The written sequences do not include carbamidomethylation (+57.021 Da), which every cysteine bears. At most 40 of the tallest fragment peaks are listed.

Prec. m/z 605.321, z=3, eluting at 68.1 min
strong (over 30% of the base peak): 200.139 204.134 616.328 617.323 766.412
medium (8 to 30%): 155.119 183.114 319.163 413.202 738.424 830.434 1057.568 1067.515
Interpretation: NIDRPGLMSTLPTVDGK (very likely, 90%)
Mods: none; Monoisotopic mass: 1812.9404 Da; Share of listed intensity explained: 77%; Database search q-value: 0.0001
Ion assignments: y2+ +GK 204.134; y3+ +D 319.163; y6+ +PTV 616.328; b7+ 766.412; b10-H2O+ 1067.515; a2+ 200.139; a7+ 738.424; internal PTVD 413.202

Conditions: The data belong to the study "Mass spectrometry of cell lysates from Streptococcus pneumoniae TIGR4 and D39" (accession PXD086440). The study's record names Streptococcus pneumoniae TIGR4 and Streptococcus pneumoniae D39. The sample: strain: TIGR4; genotype: wild type; material: cell lysate; extract: size-exclusion fractions 4-5, >10 kDa, SDS-PAGE band. Protease: trypsin. The mass spectrometer was Q Exactive HF.